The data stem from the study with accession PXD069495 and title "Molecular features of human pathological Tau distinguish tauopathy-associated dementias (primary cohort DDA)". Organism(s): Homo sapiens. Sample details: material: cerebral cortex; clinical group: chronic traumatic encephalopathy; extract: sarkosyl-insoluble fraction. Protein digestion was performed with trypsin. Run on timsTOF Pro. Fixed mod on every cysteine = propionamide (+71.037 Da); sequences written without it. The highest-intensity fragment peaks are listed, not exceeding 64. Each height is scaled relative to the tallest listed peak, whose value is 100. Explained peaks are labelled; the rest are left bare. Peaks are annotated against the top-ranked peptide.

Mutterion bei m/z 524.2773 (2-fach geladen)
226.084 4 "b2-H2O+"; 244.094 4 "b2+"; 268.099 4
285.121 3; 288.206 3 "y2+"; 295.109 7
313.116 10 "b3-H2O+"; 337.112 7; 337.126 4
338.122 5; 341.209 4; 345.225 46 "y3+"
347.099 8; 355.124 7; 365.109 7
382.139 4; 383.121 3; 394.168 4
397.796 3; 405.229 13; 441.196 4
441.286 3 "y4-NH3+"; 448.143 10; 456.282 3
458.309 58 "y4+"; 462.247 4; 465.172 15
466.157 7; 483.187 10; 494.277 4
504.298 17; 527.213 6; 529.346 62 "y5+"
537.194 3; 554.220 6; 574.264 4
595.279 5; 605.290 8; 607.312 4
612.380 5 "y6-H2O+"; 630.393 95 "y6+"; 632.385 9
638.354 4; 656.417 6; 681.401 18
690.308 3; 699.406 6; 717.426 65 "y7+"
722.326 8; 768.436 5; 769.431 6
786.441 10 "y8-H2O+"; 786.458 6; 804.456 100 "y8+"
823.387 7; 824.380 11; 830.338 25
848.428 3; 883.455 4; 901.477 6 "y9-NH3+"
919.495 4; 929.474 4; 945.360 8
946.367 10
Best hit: ENSSTAIGIR
Assignment confidence: confident
Modifications: none
Formula: C42H74N14O17
Calculated mass: 1046.5356 Da
Intensity explained: 58%
Bond coverage: 7 of 9
From protein: Proteasome subunit alpha type-3 (PSMA3, P25788)
Location: 32-41
Species: Homo sapiens
Precursor neutral mass: 1046.540 Da
Stretches of unproven order: E1-N2, I9-R10